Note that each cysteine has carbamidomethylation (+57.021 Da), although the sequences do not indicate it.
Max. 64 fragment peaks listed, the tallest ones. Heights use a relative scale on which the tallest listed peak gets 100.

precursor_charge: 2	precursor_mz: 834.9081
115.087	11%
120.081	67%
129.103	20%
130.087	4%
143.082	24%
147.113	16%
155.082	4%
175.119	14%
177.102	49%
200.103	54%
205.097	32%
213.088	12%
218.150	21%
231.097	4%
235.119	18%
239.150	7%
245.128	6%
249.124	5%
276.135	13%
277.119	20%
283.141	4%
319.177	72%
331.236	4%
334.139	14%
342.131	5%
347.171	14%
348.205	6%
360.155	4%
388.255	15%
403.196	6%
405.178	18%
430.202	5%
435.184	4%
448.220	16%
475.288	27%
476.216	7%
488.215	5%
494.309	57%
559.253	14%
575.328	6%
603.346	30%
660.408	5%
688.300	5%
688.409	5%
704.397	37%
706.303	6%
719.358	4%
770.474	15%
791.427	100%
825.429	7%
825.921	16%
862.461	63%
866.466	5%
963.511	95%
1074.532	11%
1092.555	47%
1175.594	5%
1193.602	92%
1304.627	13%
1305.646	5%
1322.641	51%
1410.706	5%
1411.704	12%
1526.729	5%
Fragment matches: y(1) +K = 147.113; y(2) +A = 218.150; y(3) +L = 331.236; y(4) +G = 388.255; y(5) +S = 475.288; y(7) +GA = 603.346; y(8) +T = 704.397; y(9) +S = 791.427; y(10) +A = 862.461; y(11) +T = 963.511; y(12) +E = 1092.555; y(13) +T = 1193.602; y(14) +E = 1322.641; y(16) +GF = 1526.729; b(2) +AA = 143.082; b(3) +G = 200.103; b(4) +F = 347.171; b(5) +E = 476.216; b(7) +TE = 706.303; y(1)-H2O = 129.103; y(1)-NH3 = 130.087; y(13)-H2O = 1175.594; y(14)-H2O = 1304.627; b(6)-H2O = 559.253; b(7)-H2O = 688.300; a(2) = 115.087; a(4) = 319.177; a(5) = 448.220; internal-GF-CO = 177.102; internal-GF = 205.097; internal-ET-H2O = 213.088; internal-ET = 231.097; internal-FE-CO = 249.124; internal-AGF = 276.135; internal-FE = 277.119; internal-GFE = 334.139; internal-AGFE = 405.178; imm F = 120.081
Suggested sequence: AAGFETETASTGASGLAK
Reliability: high, 99%
Chemical formula: C70H113N19O28
Theoretical neutral mass: 1667.8002 Da
Matched intensity: 82%
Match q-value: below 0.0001
Order not shown by the fragments: G12-A13

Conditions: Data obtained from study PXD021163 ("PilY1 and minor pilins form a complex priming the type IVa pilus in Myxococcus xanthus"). Sample species: Myxococcus xanthus DK 1622. Cleavage enzyme: trypsin. Measurements were performed with Q Exactive as the instrument.